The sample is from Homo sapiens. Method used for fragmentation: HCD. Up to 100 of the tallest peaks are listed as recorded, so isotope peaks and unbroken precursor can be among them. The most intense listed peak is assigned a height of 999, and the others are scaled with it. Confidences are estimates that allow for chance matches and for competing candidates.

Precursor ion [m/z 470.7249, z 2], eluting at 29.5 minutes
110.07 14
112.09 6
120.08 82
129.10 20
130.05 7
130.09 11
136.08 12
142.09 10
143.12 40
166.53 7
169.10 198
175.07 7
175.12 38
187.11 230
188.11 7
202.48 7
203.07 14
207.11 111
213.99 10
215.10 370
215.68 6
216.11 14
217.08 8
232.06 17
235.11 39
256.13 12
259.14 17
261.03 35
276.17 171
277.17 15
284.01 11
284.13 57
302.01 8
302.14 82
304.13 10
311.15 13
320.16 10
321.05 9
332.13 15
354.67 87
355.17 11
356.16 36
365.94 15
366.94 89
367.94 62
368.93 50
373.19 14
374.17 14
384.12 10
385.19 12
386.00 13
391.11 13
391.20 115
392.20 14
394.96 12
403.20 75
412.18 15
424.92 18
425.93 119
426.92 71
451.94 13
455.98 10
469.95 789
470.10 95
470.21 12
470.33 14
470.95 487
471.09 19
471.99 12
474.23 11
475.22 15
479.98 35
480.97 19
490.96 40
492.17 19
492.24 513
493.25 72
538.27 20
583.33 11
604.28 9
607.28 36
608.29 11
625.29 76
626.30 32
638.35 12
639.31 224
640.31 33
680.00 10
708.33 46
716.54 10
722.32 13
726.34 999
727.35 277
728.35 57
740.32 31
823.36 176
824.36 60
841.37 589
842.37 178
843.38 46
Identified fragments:
276.17 → y(2)
391.20 → y(3)
492.24 → y(4)
639.31 → y(5)
320.16 → y(5)++
726.34 → y(6)
841.37 → y(7)
215.10 → b(2)
302.14 → b(3)
259.14 → y(2)-NH3
373.19 → y(3)-H2O
374.17 → y(3)-NH3
474.23 → y(4)-H2O
475.22 → y(4)-NH3
311.15 → y(5)-H2O++
708.33 → y(6)-H2O
354.67 → y(6)-H2O++
823.36 → y(7)-H2O
412.18 → y(7)-H2O++
284.13 → b(3)-H2O
187.11 → a(2)
175.07 → int. DS-CO
203.07 → int. DS
207.11 → int. SF-CO
217.08 → int. TD
235.11 → int. SF
112.09 → imm. R-NH3
120.08 → imm. F
188.11 → a(2) isotope
216.11 → b(2) isotope
277.17 → y(2) isotope
355.17 → y(6)-H2O++ isotope
392.20 → y(3) isotope
493.25 → y(4) isotope
640.31 → y(5) isotope
727.35 → y(6) isotope
728.35 → y(6) 2nd isotope
824.36 → y(7)-H2O isotope
842.37 → y(7) isotope
843.38 → y(7) 2nd isotope
Best hit: VDSFTDRT
Confidence: firm, 99%
Chemical formula: C39H61N11O16
Calculated monoisotopic mass: 939.4298 Da
Error: +5.8 ppm
Explained intensity: 62%
Taxon: Homo sapiens
Measured neutral mass: 939.435 Da
Order not fixed by the main ion series: R7-T8